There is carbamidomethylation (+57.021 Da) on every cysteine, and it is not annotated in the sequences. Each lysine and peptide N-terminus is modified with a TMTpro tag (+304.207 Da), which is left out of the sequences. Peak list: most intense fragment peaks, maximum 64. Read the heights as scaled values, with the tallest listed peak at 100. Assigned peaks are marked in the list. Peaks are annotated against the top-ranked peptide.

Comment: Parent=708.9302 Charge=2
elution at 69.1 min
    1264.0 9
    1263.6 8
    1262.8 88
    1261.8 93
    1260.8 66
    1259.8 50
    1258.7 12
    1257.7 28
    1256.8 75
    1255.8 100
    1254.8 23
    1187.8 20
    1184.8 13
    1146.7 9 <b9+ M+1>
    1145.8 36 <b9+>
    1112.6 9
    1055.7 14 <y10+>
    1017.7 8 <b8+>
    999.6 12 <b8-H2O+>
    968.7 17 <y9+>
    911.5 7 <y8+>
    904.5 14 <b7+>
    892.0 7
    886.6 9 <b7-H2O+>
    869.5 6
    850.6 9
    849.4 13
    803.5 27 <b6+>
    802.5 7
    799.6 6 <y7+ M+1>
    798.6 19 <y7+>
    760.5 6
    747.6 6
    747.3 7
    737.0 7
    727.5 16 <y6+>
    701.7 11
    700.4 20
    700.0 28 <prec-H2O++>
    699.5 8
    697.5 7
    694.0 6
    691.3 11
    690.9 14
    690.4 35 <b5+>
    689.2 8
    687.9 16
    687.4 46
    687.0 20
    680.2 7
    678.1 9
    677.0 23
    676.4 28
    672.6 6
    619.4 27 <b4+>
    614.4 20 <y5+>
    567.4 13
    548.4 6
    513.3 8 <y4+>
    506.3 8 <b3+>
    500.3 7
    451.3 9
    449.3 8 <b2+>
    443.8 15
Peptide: GSGLALTLQPR
How sure: almost certain, 99%
Alternative assignments: none in contention
Mods: only the fixed ones
Formula: C56[13C]7H110N16[15N]2O18
Calculated monoisotopic mass: 1415.8421 Da
Backbone bonds with an ion: 9 of 10
Measured neutral mass: 1415.846 Da

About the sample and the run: The sample is from Macaca mulatta. Cleaved with trypsin. MS used: Orbitrap Fusion. Fragment tolerance: 0.5 m/z.